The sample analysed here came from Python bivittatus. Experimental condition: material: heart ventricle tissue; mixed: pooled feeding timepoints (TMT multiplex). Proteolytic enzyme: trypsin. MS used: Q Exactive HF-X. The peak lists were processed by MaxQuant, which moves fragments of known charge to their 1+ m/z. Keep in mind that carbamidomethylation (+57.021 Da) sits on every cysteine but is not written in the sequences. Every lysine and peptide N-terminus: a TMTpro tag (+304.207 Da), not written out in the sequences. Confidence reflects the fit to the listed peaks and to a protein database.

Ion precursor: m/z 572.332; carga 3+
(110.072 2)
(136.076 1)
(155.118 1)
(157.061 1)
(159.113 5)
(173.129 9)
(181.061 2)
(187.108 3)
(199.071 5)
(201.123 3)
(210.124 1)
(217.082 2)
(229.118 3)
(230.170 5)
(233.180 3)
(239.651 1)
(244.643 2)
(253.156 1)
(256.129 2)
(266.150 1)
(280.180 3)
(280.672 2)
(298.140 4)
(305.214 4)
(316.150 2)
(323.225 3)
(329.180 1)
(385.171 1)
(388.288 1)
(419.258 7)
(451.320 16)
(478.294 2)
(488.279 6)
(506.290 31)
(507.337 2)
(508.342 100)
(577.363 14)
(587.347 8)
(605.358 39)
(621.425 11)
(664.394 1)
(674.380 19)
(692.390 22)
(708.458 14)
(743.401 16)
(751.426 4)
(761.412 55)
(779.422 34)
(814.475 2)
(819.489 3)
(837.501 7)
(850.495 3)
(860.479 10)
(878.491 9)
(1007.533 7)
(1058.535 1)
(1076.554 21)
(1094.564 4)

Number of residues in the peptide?
Residues: 11.

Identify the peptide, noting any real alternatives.
NSVSSVESIGK
Assignment confidence: very strong, 99%

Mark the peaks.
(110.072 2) none
(136.076 1) none
(155.118 1) none
(157.061 1) none
(159.113 5) internal SV-CO
(173.129 9) internal SI-CO
(181.061 2) none
(187.108 3) internal SV
(199.071 5) internal ES-H2O
(201.123 3) internal SI
(210.124 1) none
(217.082 2) internal ES
(229.118 3) internal VE
(230.170 5) none
(233.180 3) none
(239.651 1) none
(244.643 2) none
(253.156 1) none
(256.129 2) none
(266.150 1) none
(280.180 3) none
(280.672 2) none
(298.140 4) internal SVE-H2O
(305.214 4) cleaved tag
(316.150 2) internal SVE
(323.225 3) none
(329.180 1) none
(385.171 1) none
(388.288 1) none
(419.258 7) b1
(451.320 16) y1
(478.294 2) a2
(488.279 6) b2-H2O
(506.290 31) b2
(507.337 2) none
(508.342 100) y2
(577.363 14) a3
(587.347 8) b3-H2O
(605.358 39) b3
(621.425 11) y3
(664.394 1) a4
(674.380 19) b4-H2O
(692.390 22) b4
(708.458 14) y4
(743.401 16) none
(751.426 4) a5
(761.412 55) b5-H2O
(779.422 34) b5
(814.475 2) none
(819.489 3) y5-H2O
(837.501 7) y5
(850.495 3) a6
(860.479 10) b6-H2O
(878.491 9) b6
(1007.533 7) b7
(1058.535 1) none
(1076.554 21) b8-H2O
(1094.564 4) b8

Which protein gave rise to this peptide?
Collagen alpha-1(VI) chain (COL6A1, A0A9F2R3C1), residues 120 to 130.

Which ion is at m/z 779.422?
At m/z 779.422: b5, corresponding to the first 5 residues (NSVSS), charge 1+.

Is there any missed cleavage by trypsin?
It has none.

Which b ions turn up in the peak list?
b1, b2, b3, b4, b5, b6, b7 and b8.